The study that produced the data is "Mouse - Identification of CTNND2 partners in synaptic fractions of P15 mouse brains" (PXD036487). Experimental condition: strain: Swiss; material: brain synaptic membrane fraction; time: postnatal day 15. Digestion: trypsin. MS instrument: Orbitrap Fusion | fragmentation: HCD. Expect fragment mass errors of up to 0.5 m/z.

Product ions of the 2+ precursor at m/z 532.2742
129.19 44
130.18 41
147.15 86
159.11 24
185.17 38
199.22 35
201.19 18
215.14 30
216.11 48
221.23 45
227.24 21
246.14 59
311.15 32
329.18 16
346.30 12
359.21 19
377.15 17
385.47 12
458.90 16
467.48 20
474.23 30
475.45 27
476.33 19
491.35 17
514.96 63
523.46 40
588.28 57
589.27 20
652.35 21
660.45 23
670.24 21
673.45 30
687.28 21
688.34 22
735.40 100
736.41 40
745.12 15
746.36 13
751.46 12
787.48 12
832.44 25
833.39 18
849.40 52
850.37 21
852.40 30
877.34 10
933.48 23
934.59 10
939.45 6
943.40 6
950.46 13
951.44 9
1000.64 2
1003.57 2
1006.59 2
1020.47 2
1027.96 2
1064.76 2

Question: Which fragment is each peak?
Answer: 147.15 [y1]; 246.14 [y2]; 359.21 [y3]; 474.23 [y4]; 588.28 [y5]; 735.40 [y6]; 849.40 [y7]; 950.46 [y8]; 215.14 [b2]; 329.18 [b3]; 933.48 [y8-NH3]; 311.15 [b3-H2O]; 687.28 [b6-H2O]; 523.46 [precursor-H2O 2+]; 589.27 [y5 M+1]; 736.41 [y6 M+1]; 850.37 [y7 M+1]; 934.59 [y8-NH3 M+1]; 951.44 [y8 M+1]

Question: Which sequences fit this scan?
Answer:
* [Acetyl]-ATNFNDIVK | very high